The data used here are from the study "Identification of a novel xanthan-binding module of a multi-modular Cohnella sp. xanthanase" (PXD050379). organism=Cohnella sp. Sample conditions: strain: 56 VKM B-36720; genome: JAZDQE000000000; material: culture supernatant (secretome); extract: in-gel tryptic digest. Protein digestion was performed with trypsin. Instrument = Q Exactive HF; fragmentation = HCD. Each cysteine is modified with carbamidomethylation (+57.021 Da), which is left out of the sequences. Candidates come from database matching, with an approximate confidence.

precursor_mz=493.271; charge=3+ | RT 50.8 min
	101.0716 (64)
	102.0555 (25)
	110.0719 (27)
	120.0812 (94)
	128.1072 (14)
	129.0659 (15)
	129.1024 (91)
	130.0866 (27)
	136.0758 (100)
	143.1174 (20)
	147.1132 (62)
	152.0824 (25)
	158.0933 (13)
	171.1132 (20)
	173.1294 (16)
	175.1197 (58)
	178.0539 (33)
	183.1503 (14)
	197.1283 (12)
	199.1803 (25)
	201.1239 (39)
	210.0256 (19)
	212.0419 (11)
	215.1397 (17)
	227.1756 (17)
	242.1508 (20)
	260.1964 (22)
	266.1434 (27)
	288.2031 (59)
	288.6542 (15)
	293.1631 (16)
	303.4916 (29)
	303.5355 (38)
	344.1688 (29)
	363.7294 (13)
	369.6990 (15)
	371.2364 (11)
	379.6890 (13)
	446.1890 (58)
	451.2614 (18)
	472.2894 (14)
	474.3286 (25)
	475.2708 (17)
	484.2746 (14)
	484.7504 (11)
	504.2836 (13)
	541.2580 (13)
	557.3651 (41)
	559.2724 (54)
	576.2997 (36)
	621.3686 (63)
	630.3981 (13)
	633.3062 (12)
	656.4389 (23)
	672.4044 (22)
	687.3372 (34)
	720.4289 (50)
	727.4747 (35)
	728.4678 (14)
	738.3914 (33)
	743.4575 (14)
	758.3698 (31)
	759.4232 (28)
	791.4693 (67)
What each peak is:
  147.11 y1 +K
  260.20 y2 +L
  720.43 y6
  791.47 y7 +A
  446.19 b4
  559.27 b5 +L
  687.34 b6 +Q
  344.17 b6++
  758.37 b7 +A
  379.69 b7++
  129.10 y1-H2O
  130.09 y1-NH3
  656.44 y6-CH4SO
  727.47 y7-CH4SO
  451.26 y8-H2O++
  541.26 b5-H2O
  101.07 Q immonium
Candidates:
- SKDDLQAIM[Oxidation]SLLK [0.99]
Elemental formula: C63H112N16O22S; Theoretical neutral mass: 1476.7858 Da; Share of listed intensity explained: 36%; Backbone bonds with an ion: 6 of 12; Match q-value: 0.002